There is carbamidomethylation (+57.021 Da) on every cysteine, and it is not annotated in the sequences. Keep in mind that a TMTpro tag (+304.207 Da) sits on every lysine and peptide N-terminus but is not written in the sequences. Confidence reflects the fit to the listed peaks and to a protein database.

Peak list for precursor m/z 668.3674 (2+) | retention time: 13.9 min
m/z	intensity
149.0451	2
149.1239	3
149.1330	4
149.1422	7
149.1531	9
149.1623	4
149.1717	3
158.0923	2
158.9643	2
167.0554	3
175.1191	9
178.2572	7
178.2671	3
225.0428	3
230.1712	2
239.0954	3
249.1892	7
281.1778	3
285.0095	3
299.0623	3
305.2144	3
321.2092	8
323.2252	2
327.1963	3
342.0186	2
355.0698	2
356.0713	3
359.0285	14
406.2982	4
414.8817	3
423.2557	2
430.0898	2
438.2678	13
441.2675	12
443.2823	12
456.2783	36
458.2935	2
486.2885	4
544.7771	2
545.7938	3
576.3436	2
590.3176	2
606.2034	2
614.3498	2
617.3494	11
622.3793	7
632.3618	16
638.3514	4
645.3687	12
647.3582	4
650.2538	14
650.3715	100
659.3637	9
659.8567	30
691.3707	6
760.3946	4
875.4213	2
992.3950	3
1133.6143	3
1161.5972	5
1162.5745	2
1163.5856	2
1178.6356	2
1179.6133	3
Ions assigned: 659.8567 [p-NH3^2], 645.3687 [y7], 659.3637 [p-H2O^2], 175.1191 [y1], 691.3707 [b3], 760.3946 [y8], 305.2144 [intact tag], 545.7938 [b8^2], 576.3436 [b2], 158.0923 [y1-NH3], 875.4213 [y9]
Candidates:
#1 RDDGLSAAAR | near certain, 98%
PTMs: only the fixed ones | Formula: C48[13C]7H95N17[15N]2O19 | Calculated monoisotopic mass: 1334.7227 Da | Precursor mass error: -1.8 ppm | Explained intensity: 18% | Bonds covered: 5 of 9 | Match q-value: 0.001 | Protein match: Small EDRK-rich factor 2 (Serf2, P84102) | Protein's organism: Mus musculus | Precursor neutral mass: 1334.720 Da | Order not fixed by the main ion series: G4-A8

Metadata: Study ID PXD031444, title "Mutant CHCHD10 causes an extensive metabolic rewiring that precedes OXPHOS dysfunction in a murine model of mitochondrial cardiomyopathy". The sample was sourced from Mus musculus. Experimental condition: material: heart. The proteins had been digested by trypsin. How were the spectra acquired? On Orbitrap Fusion Lumos, using HCD.